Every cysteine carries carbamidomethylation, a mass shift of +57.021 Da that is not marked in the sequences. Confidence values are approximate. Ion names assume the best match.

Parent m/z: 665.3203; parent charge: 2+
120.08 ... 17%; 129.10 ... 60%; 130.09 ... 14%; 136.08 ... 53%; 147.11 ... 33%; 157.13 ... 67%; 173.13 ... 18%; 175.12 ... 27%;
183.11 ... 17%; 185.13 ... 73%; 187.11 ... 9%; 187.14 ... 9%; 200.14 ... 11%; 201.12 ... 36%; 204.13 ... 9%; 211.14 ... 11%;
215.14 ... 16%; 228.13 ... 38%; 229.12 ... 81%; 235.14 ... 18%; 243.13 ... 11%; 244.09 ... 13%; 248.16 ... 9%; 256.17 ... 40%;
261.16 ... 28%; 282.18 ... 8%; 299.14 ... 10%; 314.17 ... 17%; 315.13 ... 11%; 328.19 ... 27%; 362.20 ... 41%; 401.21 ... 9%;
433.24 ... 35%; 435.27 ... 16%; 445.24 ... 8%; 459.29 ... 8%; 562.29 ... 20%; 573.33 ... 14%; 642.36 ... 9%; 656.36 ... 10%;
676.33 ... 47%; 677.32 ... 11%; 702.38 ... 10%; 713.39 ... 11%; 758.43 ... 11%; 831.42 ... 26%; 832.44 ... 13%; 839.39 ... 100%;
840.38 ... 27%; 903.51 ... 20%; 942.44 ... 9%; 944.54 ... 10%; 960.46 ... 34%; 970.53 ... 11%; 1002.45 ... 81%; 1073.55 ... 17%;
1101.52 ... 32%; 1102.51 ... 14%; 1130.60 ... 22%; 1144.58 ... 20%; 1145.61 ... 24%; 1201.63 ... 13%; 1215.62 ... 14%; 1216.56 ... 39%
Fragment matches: no ion series assigned
Rank 1: no peptide assigned
Precursor neutral mass: 1328.626 Da

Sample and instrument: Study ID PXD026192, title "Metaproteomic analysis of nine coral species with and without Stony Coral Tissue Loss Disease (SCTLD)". The sample: organism: Dichocoenia stokesii; material: coral nubbin (tissue with skeleton). The protein sample was treated with trypsin for digestion. Data acquired on Orbitrap Fusion Lumos.